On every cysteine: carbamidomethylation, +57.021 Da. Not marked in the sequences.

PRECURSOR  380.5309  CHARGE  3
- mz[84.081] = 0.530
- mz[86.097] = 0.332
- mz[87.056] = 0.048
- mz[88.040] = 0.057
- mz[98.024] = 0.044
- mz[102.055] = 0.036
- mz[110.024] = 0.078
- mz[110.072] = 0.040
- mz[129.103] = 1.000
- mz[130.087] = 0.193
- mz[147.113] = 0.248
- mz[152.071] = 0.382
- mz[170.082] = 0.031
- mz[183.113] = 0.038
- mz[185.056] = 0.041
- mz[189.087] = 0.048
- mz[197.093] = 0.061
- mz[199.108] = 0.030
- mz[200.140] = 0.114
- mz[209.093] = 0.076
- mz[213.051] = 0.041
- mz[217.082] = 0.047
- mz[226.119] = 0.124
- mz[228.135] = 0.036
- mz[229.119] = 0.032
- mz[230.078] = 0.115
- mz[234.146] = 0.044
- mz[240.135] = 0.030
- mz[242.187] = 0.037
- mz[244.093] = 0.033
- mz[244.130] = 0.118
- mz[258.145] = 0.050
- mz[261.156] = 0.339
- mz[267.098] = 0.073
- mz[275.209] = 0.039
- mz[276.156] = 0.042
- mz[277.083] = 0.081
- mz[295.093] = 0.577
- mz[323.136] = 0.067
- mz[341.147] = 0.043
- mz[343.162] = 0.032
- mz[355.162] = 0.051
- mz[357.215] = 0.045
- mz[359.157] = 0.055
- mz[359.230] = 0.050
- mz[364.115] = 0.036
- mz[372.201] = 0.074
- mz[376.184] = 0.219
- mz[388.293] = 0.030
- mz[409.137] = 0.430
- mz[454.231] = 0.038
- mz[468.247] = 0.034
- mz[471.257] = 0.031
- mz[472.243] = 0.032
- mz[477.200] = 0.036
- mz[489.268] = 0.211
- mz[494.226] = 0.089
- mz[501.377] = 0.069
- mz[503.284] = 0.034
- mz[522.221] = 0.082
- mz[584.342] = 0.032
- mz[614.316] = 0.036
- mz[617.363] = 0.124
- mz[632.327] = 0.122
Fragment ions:
147.113 → y1
376.184 → y3
489.268 → y4
617.363 → y5
129.103 → y1-H2O
130.087 → y1-NH3
244.130 → y2-H2O
359.157 → y3-NH3
471.257 → y4-H2O
472.243 → y4-NH3
357.215 → y6-NH3++
102.055 → a1
343.162 → int(IND)
84.081 → immonium K-NH3
86.097 → immonium L/I
87.056 → immonium N
88.040 → immonium D
Candidate: ELS[Phospho]LKINDK
Certainty: very high, 99%
PTMs: phosphorylation on S3
Monoisotopic mass: 1138.5635 Da
Backbone bonds with an ion: 4 of 8
Measured neutral mass: 1138.571 Da
Order not fixed by the main ion series: E1-L4, N7-D8

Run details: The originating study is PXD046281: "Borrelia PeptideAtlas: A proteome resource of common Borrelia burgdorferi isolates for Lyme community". This sample is of Borreliella burgdorferi origin. The sample: run type: fraction series; strain: B31-5A4; extract: total proteome, high pH reversed-phase fractionation; fraction: fraction 9.